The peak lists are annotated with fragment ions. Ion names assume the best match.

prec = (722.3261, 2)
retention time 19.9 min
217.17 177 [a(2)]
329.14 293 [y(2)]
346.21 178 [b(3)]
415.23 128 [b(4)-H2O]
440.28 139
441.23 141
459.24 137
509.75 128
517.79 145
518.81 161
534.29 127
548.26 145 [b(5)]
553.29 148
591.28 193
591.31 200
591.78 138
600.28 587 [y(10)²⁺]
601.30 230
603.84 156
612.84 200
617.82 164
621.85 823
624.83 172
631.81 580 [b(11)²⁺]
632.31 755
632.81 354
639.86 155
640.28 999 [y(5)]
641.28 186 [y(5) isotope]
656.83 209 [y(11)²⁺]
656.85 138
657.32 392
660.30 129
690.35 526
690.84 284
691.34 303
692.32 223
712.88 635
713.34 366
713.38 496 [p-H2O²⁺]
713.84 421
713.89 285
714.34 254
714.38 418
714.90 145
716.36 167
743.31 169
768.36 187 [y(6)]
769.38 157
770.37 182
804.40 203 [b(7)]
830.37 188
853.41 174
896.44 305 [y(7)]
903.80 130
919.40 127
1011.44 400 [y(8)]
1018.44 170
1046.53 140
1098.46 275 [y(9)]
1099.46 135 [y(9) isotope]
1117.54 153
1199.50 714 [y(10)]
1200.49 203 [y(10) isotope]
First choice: MLTSDQKPDVM[Oxidation]Y, 0.99
Modifications: oxidation on M11
Molecular formula: C61H98N14O22S2
Monoisotopic mass: 1442.6422 Da
Error: -3.1 ppm
Intensity explained: 37%
Cleavages seen: 9 of 11
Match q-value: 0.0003
Protein match: 26S proteasome regulatory subunit 6B (PSMC4, P43686)
Protein positions: 153-164
Organism: Homo sapiens
Neutral mass: 1442.638 Da
Peptide ends: one end was not made by the enzyme
Order not fixed by the main ion series: P8-V10

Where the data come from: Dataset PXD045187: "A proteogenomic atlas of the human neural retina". The sample comes from Homo sapiens. Sample conditions: material: neural retina; clinical group: healthy (no visual impairment). Cleavage enzyme: chymotrypsin. The measurements were made on timsTOF Pro 2. Fragment m/z values are accurate only to about 0.5.